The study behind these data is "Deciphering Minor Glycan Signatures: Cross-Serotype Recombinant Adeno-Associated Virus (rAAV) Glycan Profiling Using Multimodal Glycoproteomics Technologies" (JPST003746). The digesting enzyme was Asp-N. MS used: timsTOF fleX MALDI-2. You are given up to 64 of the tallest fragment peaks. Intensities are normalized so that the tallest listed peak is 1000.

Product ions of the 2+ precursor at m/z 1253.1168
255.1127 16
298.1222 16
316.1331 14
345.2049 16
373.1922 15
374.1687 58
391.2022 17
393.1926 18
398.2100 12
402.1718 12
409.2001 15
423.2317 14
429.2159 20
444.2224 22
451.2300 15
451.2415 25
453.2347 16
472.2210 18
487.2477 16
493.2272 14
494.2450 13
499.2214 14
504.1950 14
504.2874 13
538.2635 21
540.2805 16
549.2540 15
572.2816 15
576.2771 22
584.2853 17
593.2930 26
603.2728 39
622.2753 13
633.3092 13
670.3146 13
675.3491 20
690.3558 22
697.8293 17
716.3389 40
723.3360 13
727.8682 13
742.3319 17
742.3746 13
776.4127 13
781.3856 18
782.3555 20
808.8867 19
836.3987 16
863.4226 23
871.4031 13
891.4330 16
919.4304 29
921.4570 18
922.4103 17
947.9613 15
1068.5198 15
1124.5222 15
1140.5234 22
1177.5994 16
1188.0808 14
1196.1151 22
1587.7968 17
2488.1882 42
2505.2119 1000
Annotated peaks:
* 633.3092 = y7+
* 391.2022 = b3+ +DKF
* 538.2635 = b4+ +F
* 1140.5234 = b10+
* 487.2477 = y5-H2O+
* 373.1922 = b3-H2O+
* 374.1687 = b3-NH3+
* 2505.2119 = precursor+
Top candidate: DKFFPMSGVMIFGKESAGASNTAL
P(correct): 0.60